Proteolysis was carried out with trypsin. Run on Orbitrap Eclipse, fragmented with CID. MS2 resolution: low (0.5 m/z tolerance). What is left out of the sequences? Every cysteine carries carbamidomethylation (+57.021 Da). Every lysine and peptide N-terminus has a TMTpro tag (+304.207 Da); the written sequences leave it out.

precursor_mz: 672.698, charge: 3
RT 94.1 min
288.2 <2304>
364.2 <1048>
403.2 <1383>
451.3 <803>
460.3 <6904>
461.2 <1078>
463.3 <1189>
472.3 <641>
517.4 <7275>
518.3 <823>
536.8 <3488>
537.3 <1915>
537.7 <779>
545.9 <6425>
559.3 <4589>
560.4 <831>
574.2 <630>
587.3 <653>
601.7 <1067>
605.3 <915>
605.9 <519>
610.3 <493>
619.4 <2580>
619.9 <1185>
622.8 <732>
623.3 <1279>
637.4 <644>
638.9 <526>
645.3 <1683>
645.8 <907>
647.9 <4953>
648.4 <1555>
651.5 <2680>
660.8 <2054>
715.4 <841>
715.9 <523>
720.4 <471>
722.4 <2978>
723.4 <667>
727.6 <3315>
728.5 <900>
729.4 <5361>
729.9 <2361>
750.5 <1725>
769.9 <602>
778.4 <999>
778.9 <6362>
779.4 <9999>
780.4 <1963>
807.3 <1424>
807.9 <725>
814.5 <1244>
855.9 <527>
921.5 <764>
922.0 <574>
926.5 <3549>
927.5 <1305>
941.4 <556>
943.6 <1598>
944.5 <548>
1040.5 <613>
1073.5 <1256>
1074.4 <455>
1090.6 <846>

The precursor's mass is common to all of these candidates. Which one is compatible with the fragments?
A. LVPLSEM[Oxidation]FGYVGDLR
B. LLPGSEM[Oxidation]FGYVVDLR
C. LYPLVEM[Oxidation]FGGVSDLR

(A)

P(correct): 0.99
Identified fragments: 288.2: y2; 403.2: y3; 460.3: y4; 559.3: y5; 722.4: y6; 779.4: y7; 926.5: y8; 1073.5: y9; 537.3: y9(2+); 601.7: y10(2+); 645.3: y11(2+); 750.5: y13(2+); 517.4: b2; 727.6: b4; 814.5: b5; 943.6: b6; 1090.6: b7; 545.9: b7(2+); 619.4: b8(2+); 647.9: b9(2+); 729.4: b10(2+); 778.9: b11(2+); 807.3: b12(2+); 921.5: b14(2+); 610.3: b8-18(2+); 638.9: b9-18(2+); 720.4: b10-18(2+); 769.9: b11-18(2+); 855.9: b13-18(2+); 461.2: y4+i; 518.3: b2+i; 560.4: y5+i; 723.4: y6+i; 728.5: b4+i; 780.4: y7+i; 927.5: y8+i; 944.5: b6+i; 1074.4: y9+i